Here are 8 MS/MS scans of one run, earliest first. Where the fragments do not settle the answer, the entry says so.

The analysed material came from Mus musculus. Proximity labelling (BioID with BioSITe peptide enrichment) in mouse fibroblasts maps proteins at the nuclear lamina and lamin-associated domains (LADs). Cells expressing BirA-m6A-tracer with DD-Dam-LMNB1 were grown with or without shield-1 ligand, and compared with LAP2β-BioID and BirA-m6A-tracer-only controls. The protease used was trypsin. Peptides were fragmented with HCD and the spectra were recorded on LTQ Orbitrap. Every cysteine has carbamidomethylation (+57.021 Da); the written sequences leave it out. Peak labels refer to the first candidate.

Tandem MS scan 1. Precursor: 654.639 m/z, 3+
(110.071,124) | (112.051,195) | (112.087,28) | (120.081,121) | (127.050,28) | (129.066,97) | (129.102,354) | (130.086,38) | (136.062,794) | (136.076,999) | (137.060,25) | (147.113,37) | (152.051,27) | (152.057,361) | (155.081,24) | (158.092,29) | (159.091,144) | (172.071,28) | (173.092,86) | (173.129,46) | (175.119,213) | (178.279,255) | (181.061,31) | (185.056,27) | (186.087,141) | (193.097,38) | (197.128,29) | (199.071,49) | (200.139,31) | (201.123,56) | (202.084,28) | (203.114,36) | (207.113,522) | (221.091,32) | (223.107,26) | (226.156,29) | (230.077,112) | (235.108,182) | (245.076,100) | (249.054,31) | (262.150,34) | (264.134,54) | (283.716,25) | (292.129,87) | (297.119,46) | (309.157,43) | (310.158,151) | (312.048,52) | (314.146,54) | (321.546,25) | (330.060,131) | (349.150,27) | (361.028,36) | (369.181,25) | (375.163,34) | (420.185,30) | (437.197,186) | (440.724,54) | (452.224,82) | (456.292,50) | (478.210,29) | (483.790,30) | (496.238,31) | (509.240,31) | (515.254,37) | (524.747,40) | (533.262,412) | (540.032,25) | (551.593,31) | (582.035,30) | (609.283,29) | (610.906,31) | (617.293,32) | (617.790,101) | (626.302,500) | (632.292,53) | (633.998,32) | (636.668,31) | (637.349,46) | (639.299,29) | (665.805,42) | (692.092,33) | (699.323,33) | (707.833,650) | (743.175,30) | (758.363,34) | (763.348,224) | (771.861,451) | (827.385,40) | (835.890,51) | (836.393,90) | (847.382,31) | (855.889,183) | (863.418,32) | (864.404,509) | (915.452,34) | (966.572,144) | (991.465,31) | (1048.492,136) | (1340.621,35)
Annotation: y1 175.119, y4 452.224, y8 2+ 440.724, y10 2+ 533.262, y11 2+ 626.302, y12 2+ 707.833, y13 2+ 771.861, y14 2+ 835.890, y15 2+ 864.404, b2 235.108, b3 292.129, b4 420.185, y1-NH3 158.092, y8-NH3 863.418, y9-NH3 991.465, y9-NH3 2+ 496.238, y10-NH3 1048.492, y10-NH3 2+ 524.747, y11-H2O 2+ 617.293, y11-NH3 2+ 617.790, y12-NH3 2+ 699.323, y13-NH3 2+ 763.348, y14-NH3 2+ 827.385, y15-NH3 2+ 855.889, a2 207.113, a3 264.134, internal-GN 172.071, internal-GQ 186.087, internal-YG-CO 193.097, internal-YG 221.091, internal-GQQ 314.146, internal-YGQ 349.150, internal-QYW 478.210, Imm-R-NH3 112.087, Imm-Y 136.076, Imm-W 159.091, y14 2+ iso1 836.393
Putative peptide: AYGQQYWGQSGNR[Methyl]GGYR
Match confidence: highly likely
Theoretical neutral mass: 1960.8929 Da

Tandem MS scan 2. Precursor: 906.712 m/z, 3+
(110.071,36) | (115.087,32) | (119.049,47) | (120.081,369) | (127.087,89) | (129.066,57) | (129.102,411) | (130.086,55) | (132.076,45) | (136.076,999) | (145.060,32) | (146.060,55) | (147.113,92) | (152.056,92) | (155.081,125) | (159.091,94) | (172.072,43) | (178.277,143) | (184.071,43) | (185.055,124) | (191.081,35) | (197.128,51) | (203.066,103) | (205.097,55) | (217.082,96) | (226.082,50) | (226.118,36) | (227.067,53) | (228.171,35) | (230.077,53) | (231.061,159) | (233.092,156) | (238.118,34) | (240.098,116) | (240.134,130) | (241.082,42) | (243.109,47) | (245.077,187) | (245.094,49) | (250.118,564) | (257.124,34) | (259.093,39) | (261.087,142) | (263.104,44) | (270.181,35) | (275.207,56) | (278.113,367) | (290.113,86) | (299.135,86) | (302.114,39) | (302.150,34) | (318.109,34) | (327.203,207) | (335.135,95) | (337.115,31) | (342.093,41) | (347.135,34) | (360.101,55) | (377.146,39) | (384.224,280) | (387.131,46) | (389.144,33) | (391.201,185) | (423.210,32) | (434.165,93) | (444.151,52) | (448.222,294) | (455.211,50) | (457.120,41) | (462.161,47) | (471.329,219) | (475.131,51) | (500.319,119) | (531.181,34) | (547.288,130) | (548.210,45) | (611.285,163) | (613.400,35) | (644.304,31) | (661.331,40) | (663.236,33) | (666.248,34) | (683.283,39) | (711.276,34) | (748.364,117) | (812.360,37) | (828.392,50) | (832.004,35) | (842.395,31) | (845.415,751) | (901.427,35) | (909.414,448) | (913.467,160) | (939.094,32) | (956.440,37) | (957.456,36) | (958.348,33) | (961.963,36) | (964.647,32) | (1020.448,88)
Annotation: y1 147.113, y3 391.201, y4 448.222, y5 611.285, y7 812.360, y8 909.414, y8 2+ 455.211, b2 278.113, b3 335.135, b9 958.348, y1-H2O 129.102, y1-NH3 130.086, y3-CH4SO 327.203, y4-CH4SO 384.224, y5-CH4SO 547.288, y6-CH4SO 661.331, y7-CH4SO 748.364, y8-CH4SO 845.415, y8-CH4SO 2+ 423.210, y9-NH3 1020.448, b2-NH3 261.087, b3-NH3 318.109, b5-NH3 462.161, b6-H2O 548.210, b7-H2O 711.276, a2 250.118, internal-PSN 299.135, internal-NDF 377.146, internal-NDFG 434.165, Imm-F 120.081, Imm-Y 136.076
Putative peptide: NYGSGSYNDFGNYNQQPSNYGPM[Oxidation]K
Match confidence: highly likely
Theoretical neutral mass: 2717.1089 Da; From protein: Heterogeneous nuclear ribonucleoproteins A2/B1 (Hnrnpa2b1, O88569)

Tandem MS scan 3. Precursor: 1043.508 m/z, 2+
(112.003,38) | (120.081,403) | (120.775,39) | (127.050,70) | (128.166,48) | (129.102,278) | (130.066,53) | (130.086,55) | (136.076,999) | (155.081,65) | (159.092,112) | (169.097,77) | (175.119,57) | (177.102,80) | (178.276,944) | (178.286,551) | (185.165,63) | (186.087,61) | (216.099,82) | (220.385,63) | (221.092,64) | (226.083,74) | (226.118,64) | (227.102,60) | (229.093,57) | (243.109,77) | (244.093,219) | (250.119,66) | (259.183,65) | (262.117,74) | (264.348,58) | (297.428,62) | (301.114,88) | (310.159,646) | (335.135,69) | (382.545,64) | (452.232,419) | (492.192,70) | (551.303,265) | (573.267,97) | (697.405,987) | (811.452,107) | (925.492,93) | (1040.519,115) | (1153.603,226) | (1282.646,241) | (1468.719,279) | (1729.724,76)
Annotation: y4 697.405, y5 811.452, y6 925.492, y7 1040.519, y8 1153.603, y9 1282.646, y10 1468.719, y1-H2O 129.102, y1-NH3 130.086, a2 177.102, internal-NEG 301.114, internal-PK[Biotin]V 551.303, Imm-F 120.081, Imm-W 159.092
Putative peptide: GFNEGLWEIDNNPK[Biotin]VK
Match confidence: less likely

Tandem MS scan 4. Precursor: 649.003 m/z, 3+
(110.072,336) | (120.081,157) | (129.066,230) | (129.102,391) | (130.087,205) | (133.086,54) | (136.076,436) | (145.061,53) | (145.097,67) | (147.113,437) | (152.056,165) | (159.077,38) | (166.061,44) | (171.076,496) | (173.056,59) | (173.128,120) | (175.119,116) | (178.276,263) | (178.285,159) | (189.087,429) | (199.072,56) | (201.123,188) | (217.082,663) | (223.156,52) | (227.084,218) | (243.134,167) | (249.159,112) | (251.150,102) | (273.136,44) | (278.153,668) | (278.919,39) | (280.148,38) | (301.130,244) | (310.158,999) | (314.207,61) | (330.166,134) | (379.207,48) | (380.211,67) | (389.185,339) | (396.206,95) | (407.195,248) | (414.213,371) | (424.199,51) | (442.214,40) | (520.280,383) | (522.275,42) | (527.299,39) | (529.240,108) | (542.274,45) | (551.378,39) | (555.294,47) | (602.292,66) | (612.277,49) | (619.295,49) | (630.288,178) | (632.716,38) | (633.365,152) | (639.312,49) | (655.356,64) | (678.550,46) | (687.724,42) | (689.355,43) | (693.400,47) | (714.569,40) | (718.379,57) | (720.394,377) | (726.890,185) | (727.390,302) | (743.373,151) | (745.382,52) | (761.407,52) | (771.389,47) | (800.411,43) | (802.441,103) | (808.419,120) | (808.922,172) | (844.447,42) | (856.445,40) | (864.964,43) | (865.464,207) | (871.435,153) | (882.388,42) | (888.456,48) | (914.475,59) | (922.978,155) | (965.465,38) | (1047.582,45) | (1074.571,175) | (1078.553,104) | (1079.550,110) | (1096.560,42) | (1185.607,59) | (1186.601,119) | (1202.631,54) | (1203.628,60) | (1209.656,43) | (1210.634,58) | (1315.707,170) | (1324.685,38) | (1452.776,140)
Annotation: y1 147.113, y2 278.153, y3 407.195, y4 520.280, y5 633.365, y6 720.394, y7 1074.571, y8 1202.631, y9 1315.707, y10 1452.776, y10 2+ 726.890, y11 2+ 808.419, y12 2+ 864.964, b2 217.082, b3 330.166, b5 630.288, b6 743.373, b7 871.435, y1-H2O 129.102, y1-NH3 130.087, y3-H2O 389.185, y8-NH3 1185.607, y10-NH3 2+ 718.379, y12-NH3 2+ 856.445, b2-H2O 199.072, b5-H2O 612.277, a2 189.087, a5 602.292, internal-SL-CO 173.128, internal-SL 201.123, internal-HL-CO 223.156, internal-LE 243.134, internal-HL 251.150, internal-YH-CO 273.136, internal-YH 301.130, internal-SLL 314.207, internal-HLQ 379.207, internal-LYH 414.213, internal-K[Biotin]S-H2O 424.199, internal-K[Biotin]S 442.214, internal-LYHL 527.299, internal-DLYH 529.240, internal-YHLQ 542.274, internal-K[Biotin]SL 555.294, Imm-H 110.072, Imm-Y 136.076, y10 2+ iso1 727.390, y11 2+ iso1 808.922, y8 iso1 1203.628
Putative peptide: TDLYHLQK[Biotin]SLLEMK
Match confidence: highly likely
Theoretical neutral mass: 1943.9849 Da; From protein: Origin recognition complex subunit 3 (Orc3, Q9JK30)

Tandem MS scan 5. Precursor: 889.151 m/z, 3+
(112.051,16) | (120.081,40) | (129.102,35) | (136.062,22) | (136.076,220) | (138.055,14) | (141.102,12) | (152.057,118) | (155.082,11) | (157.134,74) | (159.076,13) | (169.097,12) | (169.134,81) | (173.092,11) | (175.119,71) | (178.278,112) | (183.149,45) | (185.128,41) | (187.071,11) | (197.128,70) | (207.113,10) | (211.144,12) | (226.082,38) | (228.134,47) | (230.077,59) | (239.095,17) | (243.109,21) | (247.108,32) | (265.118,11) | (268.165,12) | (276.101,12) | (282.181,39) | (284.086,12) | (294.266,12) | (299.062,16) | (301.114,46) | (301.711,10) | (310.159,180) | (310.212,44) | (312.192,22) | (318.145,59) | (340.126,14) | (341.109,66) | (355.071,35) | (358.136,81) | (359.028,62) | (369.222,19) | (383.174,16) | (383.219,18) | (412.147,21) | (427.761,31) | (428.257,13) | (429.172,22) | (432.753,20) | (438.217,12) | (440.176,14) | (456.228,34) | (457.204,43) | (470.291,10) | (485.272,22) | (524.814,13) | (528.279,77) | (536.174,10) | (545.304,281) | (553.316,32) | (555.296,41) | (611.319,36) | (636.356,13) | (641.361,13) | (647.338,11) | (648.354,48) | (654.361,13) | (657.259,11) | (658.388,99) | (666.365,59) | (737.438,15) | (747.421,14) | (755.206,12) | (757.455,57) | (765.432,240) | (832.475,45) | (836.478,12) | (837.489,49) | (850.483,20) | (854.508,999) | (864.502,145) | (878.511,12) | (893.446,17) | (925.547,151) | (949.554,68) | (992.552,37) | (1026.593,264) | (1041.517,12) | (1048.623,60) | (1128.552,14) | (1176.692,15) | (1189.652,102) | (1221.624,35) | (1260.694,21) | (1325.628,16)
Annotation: y1 175.119, y5 545.304, y6 658.388, y7 757.455, y8 854.508, y8 2+ 427.761, y9 925.547, y10 1026.593, y11 1189.652, y12 1260.694, b2 185.128, b3 282.181, b6 850.483, b7 949.554, b8 1048.623, b8 2+ 524.814, y5-NH3 528.279, y6-NH3 641.361, y8-NH3 837.489, b6-H2O 832.475, a2 157.134, internal-AP-CO 141.102, internal-TA-H2O 155.082, internal-DA-CO 159.076, internal-AP 169.097, internal-PV-CO 169.134, internal-TA 173.092, internal-LP-CO 183.149, internal-DA 187.071, internal-PV 197.128, internal-LP 211.144, internal-VQ 228.134, internal-ND 230.077, internal-QN 243.109, internal-YT-H2O 247.108, internal-YT 265.118, internal-APV 268.165, internal-NDA 301.114, internal-PVL 310.212, internal-PLT 312.192, internal-QND 358.136, internal-QNDA 429.172, internal-TK[Biotin]-H2O 438.217, internal-TK[Biotin] 456.228, internal-VQND 457.204, internal-K[Biotin]VV 553.316, internal-TK[Biotin]V 555.296, internal-TK[Biotin]VV 654.361, internal-PLTK[Biotin] 666.365, internal-PLTK[Biotin]V 765.432, internal-PLTK[Biotin]VV 864.502, Imm-Y 136.076
Putative peptide: ALPLTK[Biotin]VVQNDAYTAPVLPSSVR
Match confidence: highly likely
Theoretical neutral mass: 2664.4309 Da; From protein: Polymerase delta-interacting protein 3 (Poldip3, Q8BG81)

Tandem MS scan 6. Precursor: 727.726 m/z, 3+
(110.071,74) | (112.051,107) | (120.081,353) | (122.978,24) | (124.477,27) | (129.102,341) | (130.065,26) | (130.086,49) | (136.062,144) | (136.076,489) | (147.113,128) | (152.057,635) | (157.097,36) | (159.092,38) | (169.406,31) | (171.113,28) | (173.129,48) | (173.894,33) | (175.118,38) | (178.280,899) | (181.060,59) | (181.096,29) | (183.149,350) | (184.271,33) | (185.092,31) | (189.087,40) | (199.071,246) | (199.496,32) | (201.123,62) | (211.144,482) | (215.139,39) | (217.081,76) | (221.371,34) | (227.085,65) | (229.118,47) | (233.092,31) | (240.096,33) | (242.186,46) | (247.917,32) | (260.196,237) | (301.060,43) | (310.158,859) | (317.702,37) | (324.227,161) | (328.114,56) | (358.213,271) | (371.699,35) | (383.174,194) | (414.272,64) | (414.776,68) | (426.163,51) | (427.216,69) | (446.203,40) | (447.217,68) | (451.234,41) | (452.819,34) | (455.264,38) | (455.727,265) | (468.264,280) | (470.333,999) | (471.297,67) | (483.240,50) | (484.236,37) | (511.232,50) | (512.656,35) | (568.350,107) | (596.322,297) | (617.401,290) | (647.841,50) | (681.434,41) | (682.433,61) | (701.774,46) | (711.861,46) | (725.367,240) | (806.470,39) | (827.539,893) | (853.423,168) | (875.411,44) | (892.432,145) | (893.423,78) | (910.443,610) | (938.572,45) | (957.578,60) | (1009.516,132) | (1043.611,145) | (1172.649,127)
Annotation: y1 147.113, y2 260.196, y4 470.333, y5 617.401, y7 827.539, y7 2+ 414.272, y9 1043.611, y10 1172.649, b2 468.264, b3 596.322, b4 725.367, b5 853.423, b5 2+ 427.216, b6 910.443, b6 2+ 455.727, b7 1009.516, y1-H2O 129.102, y1-NH3 130.086, y2-H2O 242.186, y8-H2O 938.572, b2-NH3 451.234, b6-H2O 892.432, b6-NH3 893.423, b6-NH3 2+ 447.217, internal-GV 157.097, internal-PL-CO 183.149, internal-ES-CO 189.087, internal-ES-H2O 199.071, internal-VE-CO 201.123, internal-PL 211.144, internal-ES 217.081, internal-VE 229.118, internal-PIL 324.227, internal-PLF 358.213, internal-PLFP 455.264, internal-LFPI 471.297, internal-K[Biotin]Q 483.240, internal-PLFPI 568.350, internal-PLFPIL 681.434, Imm-F 120.081, y7 2+ iso1 414.776
Putative peptide: LK[Biotin]QEQGVESEPLFPILK
Match confidence: highly likely
Theoretical neutral mass: 2180.1551 Da; From protein: Splicing factor Cactin (Cactin, Q9CS00)

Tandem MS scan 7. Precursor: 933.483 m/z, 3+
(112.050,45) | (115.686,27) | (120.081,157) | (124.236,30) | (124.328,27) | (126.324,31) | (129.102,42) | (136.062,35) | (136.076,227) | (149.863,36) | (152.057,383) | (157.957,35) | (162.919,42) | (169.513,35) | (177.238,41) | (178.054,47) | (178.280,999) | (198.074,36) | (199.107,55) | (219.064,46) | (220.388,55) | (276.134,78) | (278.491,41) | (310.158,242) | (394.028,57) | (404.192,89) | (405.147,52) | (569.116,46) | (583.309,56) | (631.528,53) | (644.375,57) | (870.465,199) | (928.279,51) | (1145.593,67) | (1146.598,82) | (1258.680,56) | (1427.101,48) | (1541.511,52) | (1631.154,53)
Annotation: y6 644.375, y8 870.465, y11 1145.593, y12 1258.680, b2 276.134, b3 404.192, Imm-F 120.081, y11 iso1 1146.598
Putative peptide: FQQVPTDALANK[Biotin]LFGAPEPSTIAR selected as M+1
Match confidence: about even

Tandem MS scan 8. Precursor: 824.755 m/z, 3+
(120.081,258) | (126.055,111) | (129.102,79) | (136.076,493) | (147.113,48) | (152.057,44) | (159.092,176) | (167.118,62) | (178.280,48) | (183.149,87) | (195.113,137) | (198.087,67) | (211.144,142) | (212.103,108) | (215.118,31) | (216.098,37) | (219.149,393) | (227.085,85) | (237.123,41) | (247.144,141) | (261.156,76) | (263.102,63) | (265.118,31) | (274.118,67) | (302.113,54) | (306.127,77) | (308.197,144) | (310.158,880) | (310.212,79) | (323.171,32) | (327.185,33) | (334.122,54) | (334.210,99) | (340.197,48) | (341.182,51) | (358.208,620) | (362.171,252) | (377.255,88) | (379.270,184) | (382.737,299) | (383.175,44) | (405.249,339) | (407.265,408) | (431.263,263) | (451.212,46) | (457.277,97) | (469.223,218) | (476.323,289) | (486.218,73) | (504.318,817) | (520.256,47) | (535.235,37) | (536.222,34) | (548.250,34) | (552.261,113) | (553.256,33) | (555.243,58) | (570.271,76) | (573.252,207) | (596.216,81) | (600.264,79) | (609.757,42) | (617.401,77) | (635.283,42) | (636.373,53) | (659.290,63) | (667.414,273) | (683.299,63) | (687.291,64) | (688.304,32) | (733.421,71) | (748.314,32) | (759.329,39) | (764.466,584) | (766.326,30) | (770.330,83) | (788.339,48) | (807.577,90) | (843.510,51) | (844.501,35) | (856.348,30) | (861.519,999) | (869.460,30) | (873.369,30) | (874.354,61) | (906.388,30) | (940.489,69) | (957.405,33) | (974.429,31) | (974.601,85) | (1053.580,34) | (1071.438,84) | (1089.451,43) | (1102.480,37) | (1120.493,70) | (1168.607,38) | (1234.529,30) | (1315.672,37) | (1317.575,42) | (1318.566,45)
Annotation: y1 147.113, y2 261.156, y3 358.208, y4 457.277, y6 667.414, y6 2+ 334.210, y7 764.466, y7 2+ 382.737, y8 861.519, y8 2+ 431.263, y9 974.601, b2 247.144, b3 362.171, b4 548.250, b5 635.283, b6 766.326, b7 1120.493, b8 1234.529, y1-H2O 129.102, y3-H2O 340.197, y3-NH3 341.182, b6-H2O 748.314, b7-H2O 1102.480, b9-H2O 1317.575, b9-NH3 1318.566, b9-H2O 2+ 659.290, a2 219.149, a4 520.256, internal-PP-CO 167.118, internal-LP-CO 183.149, internal-PP 195.113, internal-NT-H2O 198.087, internal-LP 211.144, internal-PN 212.103, internal-NT 216.098, internal-TY-CO 237.123, internal-FD 263.102, internal-TY 265.118, internal-WS 274.118, internal-DW 302.113, internal-LPP 308.197, internal-PLV 310.212, internal-LPPP 405.249, internal-PPLV 407.265, internal-K[Biotin]N 469.223, internal-MK[Biotin] 486.218, internal-PPPLV 504.318, internal-K[Biotin]NT-H2O 552.261, internal-SMK[Biotin]-H2O 555.243, internal-K[Biotin]NT 570.271, internal-SMK[Biotin] 573.252, internal-MK[Biotin]N 600.264, internal-SMK[Biotin]N 687.291, internal-WSMK[Biotin] 759.329, Imm-F 120.081, Imm-Y 136.076, Imm-W 159.092
Putative peptide: VFDWSMK[Biotin]NTYLPPPLVPNK
Match confidence: highly likely
Theoretical neutral mass: 2471.2381 Da; From protein: Pogo transposable element with ZNF domain (Pogz, Q8BZH4)